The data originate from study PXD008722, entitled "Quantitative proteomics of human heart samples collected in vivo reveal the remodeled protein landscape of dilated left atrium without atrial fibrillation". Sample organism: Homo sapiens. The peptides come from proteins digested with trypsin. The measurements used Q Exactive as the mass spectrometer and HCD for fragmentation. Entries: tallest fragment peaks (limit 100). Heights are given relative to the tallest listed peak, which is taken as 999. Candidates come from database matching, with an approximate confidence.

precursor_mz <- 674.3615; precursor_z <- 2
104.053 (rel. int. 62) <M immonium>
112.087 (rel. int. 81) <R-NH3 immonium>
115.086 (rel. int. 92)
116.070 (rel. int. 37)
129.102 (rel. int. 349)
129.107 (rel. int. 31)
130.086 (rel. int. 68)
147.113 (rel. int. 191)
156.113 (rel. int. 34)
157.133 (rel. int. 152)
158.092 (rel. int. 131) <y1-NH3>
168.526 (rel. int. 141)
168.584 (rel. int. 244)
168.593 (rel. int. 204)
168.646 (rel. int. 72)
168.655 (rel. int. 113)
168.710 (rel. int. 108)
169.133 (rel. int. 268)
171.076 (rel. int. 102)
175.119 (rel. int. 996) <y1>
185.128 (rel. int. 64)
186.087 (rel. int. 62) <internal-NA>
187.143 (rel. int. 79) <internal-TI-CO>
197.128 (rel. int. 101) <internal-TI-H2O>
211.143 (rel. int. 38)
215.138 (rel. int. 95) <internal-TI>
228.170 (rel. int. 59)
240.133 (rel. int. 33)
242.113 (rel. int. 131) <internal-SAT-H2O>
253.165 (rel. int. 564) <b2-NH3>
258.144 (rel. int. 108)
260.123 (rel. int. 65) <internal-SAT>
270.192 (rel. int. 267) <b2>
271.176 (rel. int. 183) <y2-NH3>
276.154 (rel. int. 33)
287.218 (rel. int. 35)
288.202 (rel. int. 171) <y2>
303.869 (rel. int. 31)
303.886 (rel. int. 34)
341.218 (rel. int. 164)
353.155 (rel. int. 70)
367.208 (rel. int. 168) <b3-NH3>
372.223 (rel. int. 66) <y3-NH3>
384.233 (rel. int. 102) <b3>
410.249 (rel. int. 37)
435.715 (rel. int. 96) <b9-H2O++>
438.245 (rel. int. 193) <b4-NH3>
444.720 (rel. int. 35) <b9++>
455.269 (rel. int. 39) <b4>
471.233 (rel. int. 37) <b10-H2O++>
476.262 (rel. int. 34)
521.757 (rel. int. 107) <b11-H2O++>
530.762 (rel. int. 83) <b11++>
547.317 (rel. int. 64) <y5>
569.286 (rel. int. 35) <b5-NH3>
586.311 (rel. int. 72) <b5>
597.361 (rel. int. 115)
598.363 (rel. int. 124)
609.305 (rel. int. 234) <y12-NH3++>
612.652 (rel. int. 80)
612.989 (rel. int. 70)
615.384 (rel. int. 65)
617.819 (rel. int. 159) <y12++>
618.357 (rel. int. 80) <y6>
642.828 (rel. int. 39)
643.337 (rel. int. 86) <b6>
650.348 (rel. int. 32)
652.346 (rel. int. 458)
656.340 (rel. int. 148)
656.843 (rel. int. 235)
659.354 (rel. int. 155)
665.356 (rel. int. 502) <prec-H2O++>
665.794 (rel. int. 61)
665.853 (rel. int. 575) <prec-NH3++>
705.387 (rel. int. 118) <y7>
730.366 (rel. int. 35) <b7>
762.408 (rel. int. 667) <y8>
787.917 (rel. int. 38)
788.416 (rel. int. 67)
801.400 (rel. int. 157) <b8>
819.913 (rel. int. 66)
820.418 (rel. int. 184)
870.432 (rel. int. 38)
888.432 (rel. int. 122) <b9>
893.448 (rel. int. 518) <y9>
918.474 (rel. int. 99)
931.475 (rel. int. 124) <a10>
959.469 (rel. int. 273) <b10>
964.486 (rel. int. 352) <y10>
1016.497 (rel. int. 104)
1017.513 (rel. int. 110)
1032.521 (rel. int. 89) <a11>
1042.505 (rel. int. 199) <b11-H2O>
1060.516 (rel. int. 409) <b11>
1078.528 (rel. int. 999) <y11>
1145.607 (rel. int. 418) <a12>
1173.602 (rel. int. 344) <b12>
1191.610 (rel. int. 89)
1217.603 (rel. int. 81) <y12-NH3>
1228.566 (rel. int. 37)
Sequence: LRNAMGSASATIR (confident)
PTMs: none
Formula: C54H98N20O18S
Theoretical neutral mass: 1346.7089 Da
Mass error: -0.3 ppm
Explained intensity: 66%
Bonds covered: 12 of 12
Source protein: Titin (TTN, Q8WZ42)
Location: 27874-27886
Precursor neutral mass: 1346.708 Da
Stretches of unproven order: none